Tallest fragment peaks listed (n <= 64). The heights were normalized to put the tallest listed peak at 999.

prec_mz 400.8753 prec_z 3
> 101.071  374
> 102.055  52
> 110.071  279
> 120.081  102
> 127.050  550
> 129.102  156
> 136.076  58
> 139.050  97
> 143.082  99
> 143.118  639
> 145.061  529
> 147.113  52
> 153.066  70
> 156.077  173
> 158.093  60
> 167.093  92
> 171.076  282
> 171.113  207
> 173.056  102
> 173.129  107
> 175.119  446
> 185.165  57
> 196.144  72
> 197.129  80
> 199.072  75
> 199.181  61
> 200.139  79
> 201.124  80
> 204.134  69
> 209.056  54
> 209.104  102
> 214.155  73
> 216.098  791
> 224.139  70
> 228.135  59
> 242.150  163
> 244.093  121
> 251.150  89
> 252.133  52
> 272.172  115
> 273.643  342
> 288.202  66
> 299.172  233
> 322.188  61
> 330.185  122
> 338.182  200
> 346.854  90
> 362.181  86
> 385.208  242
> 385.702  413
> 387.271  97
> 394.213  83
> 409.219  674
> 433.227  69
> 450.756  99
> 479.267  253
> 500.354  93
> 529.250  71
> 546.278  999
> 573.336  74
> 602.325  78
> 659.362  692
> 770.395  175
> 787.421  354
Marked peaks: immonium Q (101.07), immonium H (110.07), immonium Y (136.08), internal GL-CO (143.12), a1 (145.06), y1-NH3 (158.09), internal GL (171.11), b1 (173.06), y1 (175.12), internal HA (209.10), internal LQ-CO (214.16), a2 (216.10), internal LQ (242.15), b2 (244.09), internal LH (251.15), y4(2+) (273.64), internal GLQ (299.17), internal LHA (322.19), y5(2+) (330.19), y2 (338.18), y6-NH3(2+) (385.70), y6(2+) (394.21), y3 (409.22), y7(2+) (450.76), y8(2+) (479.27), y4-NH3 (529.25), y4 (546.28), y5 (659.36), y6-NH3 (770.40), y6 (787.42)
ID: (+57.02)-DAGLQLHAYR, 45% or D(+57.02)AGLQLHAYR, 40%
Precursor neutral mass: 1199.604 Da

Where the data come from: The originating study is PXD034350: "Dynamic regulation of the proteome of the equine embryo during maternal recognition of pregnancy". The sample comes from Equus caballus. Embryo samples concentrated on 10K Amicon filters, short SDS-PAGE, in-gel reduction, alkylation, LysC and trypsin digestion; nano-LC on a 50 cm C18 EasySpray column coupled to a Q Exactive HF-X, data-dependent acquisition, MaxQuant analysis. Conditions of this sample: material: embryo (conceptus). The protein sample was treated with trypsin for digestion. Fragmentation: HCD.